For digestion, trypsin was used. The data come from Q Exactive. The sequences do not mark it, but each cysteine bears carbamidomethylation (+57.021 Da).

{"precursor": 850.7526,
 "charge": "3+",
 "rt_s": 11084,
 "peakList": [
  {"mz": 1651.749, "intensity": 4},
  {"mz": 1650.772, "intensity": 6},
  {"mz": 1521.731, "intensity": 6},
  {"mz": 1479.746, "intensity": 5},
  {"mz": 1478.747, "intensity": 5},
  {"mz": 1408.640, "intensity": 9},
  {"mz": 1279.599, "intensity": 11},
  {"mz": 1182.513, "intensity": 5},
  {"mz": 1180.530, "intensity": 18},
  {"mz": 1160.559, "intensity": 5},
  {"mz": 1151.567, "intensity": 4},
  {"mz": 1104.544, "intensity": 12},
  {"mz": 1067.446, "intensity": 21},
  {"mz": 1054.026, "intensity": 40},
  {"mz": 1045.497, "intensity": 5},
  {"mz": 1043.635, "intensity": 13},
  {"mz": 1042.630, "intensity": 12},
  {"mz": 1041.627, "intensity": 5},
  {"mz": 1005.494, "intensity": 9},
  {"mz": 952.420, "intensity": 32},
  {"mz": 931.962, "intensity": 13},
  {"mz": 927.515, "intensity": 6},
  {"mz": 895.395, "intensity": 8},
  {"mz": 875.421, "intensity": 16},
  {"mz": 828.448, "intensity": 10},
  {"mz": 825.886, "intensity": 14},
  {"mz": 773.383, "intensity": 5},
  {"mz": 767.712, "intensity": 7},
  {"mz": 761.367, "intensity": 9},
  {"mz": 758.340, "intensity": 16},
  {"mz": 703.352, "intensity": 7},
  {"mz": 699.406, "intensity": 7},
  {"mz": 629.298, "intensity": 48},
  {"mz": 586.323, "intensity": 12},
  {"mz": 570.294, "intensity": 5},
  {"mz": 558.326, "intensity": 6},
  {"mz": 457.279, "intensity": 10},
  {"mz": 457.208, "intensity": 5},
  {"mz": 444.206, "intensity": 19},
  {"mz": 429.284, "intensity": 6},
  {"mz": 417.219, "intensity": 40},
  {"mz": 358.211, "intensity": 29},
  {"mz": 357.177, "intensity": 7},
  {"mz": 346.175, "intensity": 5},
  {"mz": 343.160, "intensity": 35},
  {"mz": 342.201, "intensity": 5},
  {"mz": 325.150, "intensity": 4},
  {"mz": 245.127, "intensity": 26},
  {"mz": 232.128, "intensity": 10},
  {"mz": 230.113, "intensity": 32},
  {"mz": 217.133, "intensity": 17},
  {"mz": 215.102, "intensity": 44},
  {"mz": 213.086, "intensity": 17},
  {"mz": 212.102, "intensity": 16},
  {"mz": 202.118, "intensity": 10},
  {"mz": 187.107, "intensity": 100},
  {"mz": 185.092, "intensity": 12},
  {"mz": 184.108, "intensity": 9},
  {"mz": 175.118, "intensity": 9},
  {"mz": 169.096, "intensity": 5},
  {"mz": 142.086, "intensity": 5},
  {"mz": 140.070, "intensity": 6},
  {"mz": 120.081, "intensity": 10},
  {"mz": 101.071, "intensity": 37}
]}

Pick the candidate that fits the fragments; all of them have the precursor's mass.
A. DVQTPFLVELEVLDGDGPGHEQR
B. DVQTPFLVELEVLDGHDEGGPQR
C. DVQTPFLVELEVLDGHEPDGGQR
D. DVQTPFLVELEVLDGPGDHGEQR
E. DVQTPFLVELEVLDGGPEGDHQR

It is C, DVQTPFLVELEVLDGHEPDGGQR.

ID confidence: confident
Explained peaks:
- 187.107: a2
- 629.298: y6
- 215.102: b2
- 1054.026: y19(2+)
- 417.219: y4
- 101.071: immonium Q
- 343.160: b3
- 952.420: y9
- 230.113: int QT
- 358.211: int PFL
- 245.127: int PF
- 1067.446: y10
- 444.206: b4
- 1180.530: y11
- 213.086: int PD
- 217.133: int PF-28
- 212.102: int QT-18
- 758.340: y7
- 875.421: y16(2+)
- 825.886: y15(2+)
- 931.962: y17(2+)
- 185.092: int PD-28
- 586.323: int PFLVE
- 1104.544: y20(2+)
- 1279.599: y12
- 202.118: int QT-28
- 457.279: int PFLV
- 120.081: immonium F
- 1408.640: y13
- 761.367: y14(2+)
- 175.118: y1
- 1005.494: y18(2+)
- 895.395: y8
- 699.406: int PFLVEL
- 1650.772: y15
- 1521.731: y14
- 346.175: int TPF
- 342.201: int LVE
- 325.150: b3-18